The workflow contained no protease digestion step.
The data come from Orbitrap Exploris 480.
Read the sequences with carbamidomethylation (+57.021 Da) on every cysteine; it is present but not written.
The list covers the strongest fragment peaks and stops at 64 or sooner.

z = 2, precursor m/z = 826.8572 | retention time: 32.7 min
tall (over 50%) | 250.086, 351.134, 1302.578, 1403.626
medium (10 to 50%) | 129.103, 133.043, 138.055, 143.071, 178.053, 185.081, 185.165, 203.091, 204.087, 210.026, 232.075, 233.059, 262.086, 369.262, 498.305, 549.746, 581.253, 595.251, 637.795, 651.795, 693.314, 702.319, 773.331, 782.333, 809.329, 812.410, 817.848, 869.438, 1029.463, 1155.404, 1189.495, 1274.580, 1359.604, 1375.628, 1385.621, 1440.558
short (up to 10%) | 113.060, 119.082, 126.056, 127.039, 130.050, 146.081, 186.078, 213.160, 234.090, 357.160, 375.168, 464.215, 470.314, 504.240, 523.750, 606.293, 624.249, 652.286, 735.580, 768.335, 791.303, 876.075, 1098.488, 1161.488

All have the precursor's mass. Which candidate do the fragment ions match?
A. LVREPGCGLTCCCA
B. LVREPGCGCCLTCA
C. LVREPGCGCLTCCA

B
The b and y ions that match come to 11 for A, 19 for B and 13 for C.

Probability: 0.99
Assignments:
133.043,Imm-C(cam)
185.165,a2+
213.160,b2+
232.075,y2-H2O+
234.090,TC-CO internal
250.086,y2+
262.086,TC internal
351.134,y3+
357.160,CLT-H2O internal
369.262,b3+
375.168,CLT internal
464.215,y4+
498.305,b4+
595.251,b10++
624.249,y5+
651.795,b11++
693.314,b12-H2O++
702.319,b12++
773.331,b13-H2O++
782.333,b13++
812.410,b7+
817.848,parent-H2O++
869.438,b8+
1029.463,b9+
1155.404,y10+
1189.495,b10+
1274.580,a11+
1302.578,b11+
1375.628,a12+
1385.621,b12-H2O+
1403.626,b12+
1440.558,y12+